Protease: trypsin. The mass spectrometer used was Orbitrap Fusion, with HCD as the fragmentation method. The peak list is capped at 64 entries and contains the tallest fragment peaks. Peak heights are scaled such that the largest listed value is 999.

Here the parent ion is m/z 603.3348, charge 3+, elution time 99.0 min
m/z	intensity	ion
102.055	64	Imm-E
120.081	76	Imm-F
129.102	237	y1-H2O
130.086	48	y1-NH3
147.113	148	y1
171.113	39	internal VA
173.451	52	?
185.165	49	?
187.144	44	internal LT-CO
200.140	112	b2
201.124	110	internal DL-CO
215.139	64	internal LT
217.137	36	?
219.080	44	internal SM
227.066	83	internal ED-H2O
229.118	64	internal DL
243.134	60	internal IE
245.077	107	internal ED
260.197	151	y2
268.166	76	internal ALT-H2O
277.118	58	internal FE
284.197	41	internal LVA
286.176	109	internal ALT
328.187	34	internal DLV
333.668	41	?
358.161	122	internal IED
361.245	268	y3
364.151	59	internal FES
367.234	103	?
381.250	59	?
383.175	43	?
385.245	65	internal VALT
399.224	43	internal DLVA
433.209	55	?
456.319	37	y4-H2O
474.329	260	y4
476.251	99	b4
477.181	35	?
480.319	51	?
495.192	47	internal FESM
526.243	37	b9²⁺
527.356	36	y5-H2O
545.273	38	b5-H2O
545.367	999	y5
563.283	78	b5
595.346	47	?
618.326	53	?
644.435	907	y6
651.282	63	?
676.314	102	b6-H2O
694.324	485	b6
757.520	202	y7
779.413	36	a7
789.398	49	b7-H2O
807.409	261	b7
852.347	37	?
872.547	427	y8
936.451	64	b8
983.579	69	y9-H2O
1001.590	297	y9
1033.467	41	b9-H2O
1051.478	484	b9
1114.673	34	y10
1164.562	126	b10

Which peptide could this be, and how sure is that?
* AKFESMIEDLVALTIK (confident)

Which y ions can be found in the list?
y1, y2, y3, y4, y5, y6, y7, y8, y9 and y10.